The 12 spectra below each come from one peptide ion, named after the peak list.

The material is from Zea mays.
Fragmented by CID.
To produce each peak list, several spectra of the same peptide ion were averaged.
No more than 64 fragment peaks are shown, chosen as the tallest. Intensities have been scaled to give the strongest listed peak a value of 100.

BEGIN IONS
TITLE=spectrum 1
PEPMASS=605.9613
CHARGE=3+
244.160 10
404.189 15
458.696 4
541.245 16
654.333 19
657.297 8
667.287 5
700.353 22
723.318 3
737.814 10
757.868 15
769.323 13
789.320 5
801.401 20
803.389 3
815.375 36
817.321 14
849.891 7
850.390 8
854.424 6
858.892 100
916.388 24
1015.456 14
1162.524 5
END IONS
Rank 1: VSDDVRDEVFIHC(+57.02)PK
Reliability: 0.99
Modified residues: carbamidomethylation on C13
Theoretical neutral mass: 1814.8621 Da
Bonds covered: 10 of 14
Ions assigned:
y14++	858.892
y13++	815.375
b8+	916.388
y11++	700.353
y6+	801.401
y5+	654.333
y4+	541.245
y3+	404.189
y12++	757.868
b9+	1015.456
b7-H2O+	769.323
y2+	244.160
y14-NH3++	850.390
y14-H2O++	849.891
b10+	1162.524
b8++	458.696

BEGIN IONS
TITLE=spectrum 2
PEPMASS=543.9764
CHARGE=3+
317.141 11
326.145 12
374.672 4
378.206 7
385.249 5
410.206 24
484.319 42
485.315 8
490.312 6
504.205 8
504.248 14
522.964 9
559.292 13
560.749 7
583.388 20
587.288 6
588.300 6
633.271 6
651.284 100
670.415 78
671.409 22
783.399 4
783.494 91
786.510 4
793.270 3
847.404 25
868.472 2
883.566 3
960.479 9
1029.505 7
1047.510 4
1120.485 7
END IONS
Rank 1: YRPSM(+15.99)PVLSVVIPR
Reliability: 0.99
Modified residues: oxidation on M5
Theoretical neutral mass: 1628.9072 Da
Bonds covered: 8 of 13
Ions assigned:
b5+	651.284
y7+	783.494
y6+	670.415
y4+	484.319
b7+	847.404
y6+ isotope	671.409
y5+	583.388
b4+	504.248
b5++	326.145
b5-H2O++	317.141
b8+	960.479
y4+ isotope	485.315
b9-H2O+	1029.505
b5-CH4SO+	587.288
y9++	490.312
b5-H2O+	633.271
y3+	385.249
b6++	374.672
b7-CH4SO+	783.399
b9+	1047.510

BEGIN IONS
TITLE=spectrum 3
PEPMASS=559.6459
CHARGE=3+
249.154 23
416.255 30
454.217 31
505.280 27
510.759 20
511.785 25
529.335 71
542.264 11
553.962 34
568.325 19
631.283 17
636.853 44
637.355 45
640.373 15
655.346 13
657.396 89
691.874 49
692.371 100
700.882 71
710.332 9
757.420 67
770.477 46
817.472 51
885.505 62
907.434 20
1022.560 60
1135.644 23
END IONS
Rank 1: YLQHIHDLQLQIR
Reliability: 0.99
Modified residues: none
Theoretical neutral mass: 1675.9158 Da
Bonds covered: 10 of 12
Ions assigned:
y11-NH3++	692.371
y5+	657.396
y4+	529.335
y11++	700.882
y12++	757.420
y7+	885.505
y8+	1022.560
y11-H2O++	691.874
y6+	770.477
y10++ isotope	637.355
y10++	636.853
precursor-NH3+++	553.962
b7++	454.217
y3+	416.255
y12+++	505.280
y8++	511.785
a2+	249.154
y9+	1135.644
b8++	510.759
b7+	907.434
y9++	568.325
y5-NH3+	640.373
b5+	655.346
b4+	542.264

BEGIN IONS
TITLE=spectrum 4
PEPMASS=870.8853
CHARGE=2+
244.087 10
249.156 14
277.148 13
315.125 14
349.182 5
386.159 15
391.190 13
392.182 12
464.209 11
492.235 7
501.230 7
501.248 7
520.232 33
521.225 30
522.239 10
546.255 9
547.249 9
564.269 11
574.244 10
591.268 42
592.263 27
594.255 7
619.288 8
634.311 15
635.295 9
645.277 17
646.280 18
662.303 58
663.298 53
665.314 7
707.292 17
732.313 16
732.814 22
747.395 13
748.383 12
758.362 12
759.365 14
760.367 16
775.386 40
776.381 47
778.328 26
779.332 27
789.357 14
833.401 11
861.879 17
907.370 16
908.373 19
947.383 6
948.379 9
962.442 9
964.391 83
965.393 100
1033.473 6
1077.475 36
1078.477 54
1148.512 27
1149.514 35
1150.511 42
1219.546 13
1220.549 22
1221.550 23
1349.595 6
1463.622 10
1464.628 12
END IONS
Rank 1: YLN(+0.98)EAALGEAN(+0.98)EDAMK
Reliability: 0.99
Modified residues: deamidation on N3 and deamidation on N11
Theoretical neutral mass: 1739.7560 Da
Bonds covered: 12 of 15
Species: Zea mays
Ions assigned:
y9+	965.393
y10+	1078.477
b6+	663.298
b7+	776.381
y11+ isotope	1150.511
y11+	1149.514
b4+	521.225
b5+	592.263
b11+	1148.512
y7+	779.332
y12+ isotope	1221.550
y12+	1220.549
y14++	732.814
y8+	908.373
b6-NH3+	646.280
precursor-H2O++	861.879
y15++	789.357
b7-NH3+	759.365
a2+	249.156
b3+	392.182
a7+	748.383
y14+	1464.628
a5+	564.269
b8+	833.401
b5-H2O+	574.244
b14+	1463.622
b9+	962.442
y13+	1349.595
y9-H2O+	947.383
b10+	1033.473

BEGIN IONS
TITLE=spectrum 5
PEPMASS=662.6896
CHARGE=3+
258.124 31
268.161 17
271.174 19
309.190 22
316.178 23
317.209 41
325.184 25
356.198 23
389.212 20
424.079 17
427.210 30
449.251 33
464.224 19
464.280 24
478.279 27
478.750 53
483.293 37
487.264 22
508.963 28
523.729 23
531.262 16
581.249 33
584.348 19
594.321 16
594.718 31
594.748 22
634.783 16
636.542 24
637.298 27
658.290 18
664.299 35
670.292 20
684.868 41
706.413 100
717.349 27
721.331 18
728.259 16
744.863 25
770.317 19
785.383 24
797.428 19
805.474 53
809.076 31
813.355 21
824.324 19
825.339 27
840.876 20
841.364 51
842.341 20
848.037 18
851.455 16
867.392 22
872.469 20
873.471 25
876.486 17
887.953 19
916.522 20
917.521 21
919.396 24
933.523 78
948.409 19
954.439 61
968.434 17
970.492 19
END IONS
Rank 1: VNAPSEDQIVQVLEFIGK
Reliability: 0.90
Modified residues: none
Theoretical neutral mass: 1985.0470 Da
Bonds covered: 8 of 17
Ions assigned:
y6+	706.413
y8+	933.523
b9+	954.439
y7+	805.474
b8+	841.364
y3+	317.209
b6-NH3+	581.249
y4+	464.280
y8-NH3+ isotope	917.521
a8+	813.355
internal PSEDQI	670.292
y8-NH3+	916.522
b8-NH3+	824.324
y15++	851.455

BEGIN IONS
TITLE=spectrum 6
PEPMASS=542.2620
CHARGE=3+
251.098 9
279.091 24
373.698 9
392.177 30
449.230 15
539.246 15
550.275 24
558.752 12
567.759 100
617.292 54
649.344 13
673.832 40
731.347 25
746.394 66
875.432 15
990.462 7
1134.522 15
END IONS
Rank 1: YDLVGSDEPVTHHR
Reliability: 0.99
Modified residues: none
Theoretical neutral mass: 1623.7641 Da
Bonds covered: 11 of 13
Ions assigned:
y10++	567.759
y6+	746.394
y11++	617.292
y12++	673.832
b3+	392.177
y13++	731.347
b2+	279.091
y4+	550.275
y3+	449.230
y10+	1134.522
y9++	539.246
y7+	875.432
y5+	649.344
y10-H2O++	558.752
y6++	373.698
a2+	251.098
y8+	990.462

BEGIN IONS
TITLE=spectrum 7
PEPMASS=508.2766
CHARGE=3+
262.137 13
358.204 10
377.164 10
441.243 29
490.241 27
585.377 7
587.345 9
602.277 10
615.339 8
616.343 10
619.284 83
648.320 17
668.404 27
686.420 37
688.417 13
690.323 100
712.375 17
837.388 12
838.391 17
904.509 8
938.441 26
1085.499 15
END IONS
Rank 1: VKPLFTFAELDDK
Reliability: 0.99
Modified residues: none
Theoretical neutral mass: 1521.8079 Da
Bonds covered: 10 of 12
Ions assigned:
y6+	690.323
y5+	619.284
b6+	686.420
b6-H2O+	668.404
y4+	490.241
y8+	938.441
y11++	648.320
y12++	712.375
y9+	1085.499
y2+	262.137
y7+	837.388
y5-NH3+	602.277
y3+	377.164
internal PLF	358.204
b8+	904.509
b5+	585.377

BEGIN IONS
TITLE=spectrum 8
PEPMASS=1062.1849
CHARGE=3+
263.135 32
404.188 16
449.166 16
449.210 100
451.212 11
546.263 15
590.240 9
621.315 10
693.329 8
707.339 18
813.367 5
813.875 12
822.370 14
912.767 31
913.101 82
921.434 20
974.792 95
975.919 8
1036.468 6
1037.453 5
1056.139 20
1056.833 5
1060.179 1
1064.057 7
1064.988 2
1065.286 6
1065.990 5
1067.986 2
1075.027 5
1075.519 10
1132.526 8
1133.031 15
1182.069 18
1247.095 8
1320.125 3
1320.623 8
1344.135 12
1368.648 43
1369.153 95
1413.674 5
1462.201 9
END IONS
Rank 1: YVWPFEVDPLELAPDPPKEPEDEFPTK
Reliability: 0.90
Modified residues: none
Theoretical neutral mass: 3183.5328 Da
Bonds covered: 10 of 26
Ions assigned:
b3+	449.210
y24++ isotope	1369.153
y25+++	974.792
y24+++ isotope	913.101
y24++	1368.648
b2+	263.135
y24+++	912.767
b7+	921.434
y21++	1182.069
y12++	707.339
y20++ isotope	1133.031
b4+	546.263
b6+	822.370
y5+	621.315
y19++ isotope	1075.519
b5+	693.329
y23++ isotope	1320.623
y20++	1132.526
b8+	1036.468
y19++	1075.027
y12+	1413.674
y14++	813.367
y23++	1320.125

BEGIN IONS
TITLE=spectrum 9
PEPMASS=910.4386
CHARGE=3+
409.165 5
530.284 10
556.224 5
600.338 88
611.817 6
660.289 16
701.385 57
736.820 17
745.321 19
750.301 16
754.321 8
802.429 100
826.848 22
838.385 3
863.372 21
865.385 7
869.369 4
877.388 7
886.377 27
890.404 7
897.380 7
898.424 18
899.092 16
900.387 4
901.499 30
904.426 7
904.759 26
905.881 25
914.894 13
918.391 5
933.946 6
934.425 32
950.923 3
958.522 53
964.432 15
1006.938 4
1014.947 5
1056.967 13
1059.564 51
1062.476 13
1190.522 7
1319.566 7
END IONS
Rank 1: YGESANQLAQQESTYTGVTTPVSAAR
Reliability: 0.99
Modified residues: none
Theoretical neutral mass: 2728.2940 Da
Bonds covered: 13 of 25
Ions assigned:
y8+	802.429
y6+	600.338
y7+	701.385
y10+	958.522
y11+	1059.564
b9+	934.425
y9+	901.499
precursor-NH3+++	904.759
b8+	863.372
y17++	898.424
b7+	750.301
b10+	1062.476
y11++	530.284
precursor-H2O+++	904.426
b11+	1190.522
b12+	1319.566
y12++	611.817
y18++	933.946

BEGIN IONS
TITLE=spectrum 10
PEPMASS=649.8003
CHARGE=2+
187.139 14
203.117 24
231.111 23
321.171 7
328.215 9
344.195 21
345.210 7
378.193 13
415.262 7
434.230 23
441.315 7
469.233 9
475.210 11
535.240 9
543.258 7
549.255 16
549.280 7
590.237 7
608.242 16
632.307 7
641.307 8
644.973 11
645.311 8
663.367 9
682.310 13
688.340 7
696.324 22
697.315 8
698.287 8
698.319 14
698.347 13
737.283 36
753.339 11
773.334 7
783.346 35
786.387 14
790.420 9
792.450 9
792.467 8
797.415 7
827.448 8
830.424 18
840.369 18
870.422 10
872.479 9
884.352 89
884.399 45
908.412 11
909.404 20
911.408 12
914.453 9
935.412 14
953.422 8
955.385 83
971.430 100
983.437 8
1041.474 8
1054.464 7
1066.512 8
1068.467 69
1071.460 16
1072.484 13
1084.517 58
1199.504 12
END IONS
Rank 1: VMLAFEDN(+0.98)GSSK
Reliability: 0.99
Modified residues: deamidation on N8
Theoretical neutral mass: 1297.5860 Da
Bonds covered: 8 of 11
Ions assigned:
y8+	884.352
y9+	955.385
y10+	1068.467
y7+	737.283
a2+	203.117
b2+	231.111
b3+	344.195
y6+	608.242
y4+	378.193
y11+	1199.504
y5-H2O+	475.210
y3+	321.171
y6-H2O+	590.237

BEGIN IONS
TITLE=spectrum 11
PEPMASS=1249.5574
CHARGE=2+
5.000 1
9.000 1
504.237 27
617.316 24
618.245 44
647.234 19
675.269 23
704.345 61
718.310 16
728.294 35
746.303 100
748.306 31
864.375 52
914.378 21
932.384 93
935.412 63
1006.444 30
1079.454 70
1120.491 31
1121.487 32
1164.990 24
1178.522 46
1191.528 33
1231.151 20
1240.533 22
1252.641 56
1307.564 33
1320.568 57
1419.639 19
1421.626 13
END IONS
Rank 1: VAC(+57.02)TGEGAWFVEANAAC(+57.02)SLEEAR
Reliability: 0.99
Modified residues: carbamidomethylation on C3 and carbamidomethylation on C17
Theoretical neutral mass: 2497.1002 Da
Bonds covered: 14 of 22
Ions assigned:
b8+	746.303
b9+	932.384
b10+	1079.454
y8+	935.412
y6+	704.345
y12+	1320.568
y7+	864.375
b11+	1178.522
b6+	618.245
b8-H2O+	728.294
y11+	1191.528
b12+	1307.564
y10+ isotope	1121.487
y10+	1120.491
y9+	1006.444
y4+	504.237
y5+	617.316
b7+	675.269
precursor-H2O++	1240.533
b9-H2O+	914.378
y13+	1419.639
a8+	718.310

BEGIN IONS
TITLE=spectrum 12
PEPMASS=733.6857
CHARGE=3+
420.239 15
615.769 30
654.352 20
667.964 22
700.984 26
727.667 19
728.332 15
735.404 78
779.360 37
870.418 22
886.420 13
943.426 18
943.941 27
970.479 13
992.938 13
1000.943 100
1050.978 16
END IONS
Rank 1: VVDDNVAHADGHVSEPHVSSK
Reliability: 0.90
Modified residues: none
Theoretical neutral mass: 2198.0352 Da
Bonds covered: 7 of 20
Ions assigned:
y19++	1000.943
y15++	779.360
b12++	615.769
y18++ isotope	943.941
y8+	870.418
y6+	654.352
precursor-H2O+++	727.667
y18++	943.426
y4+	420.239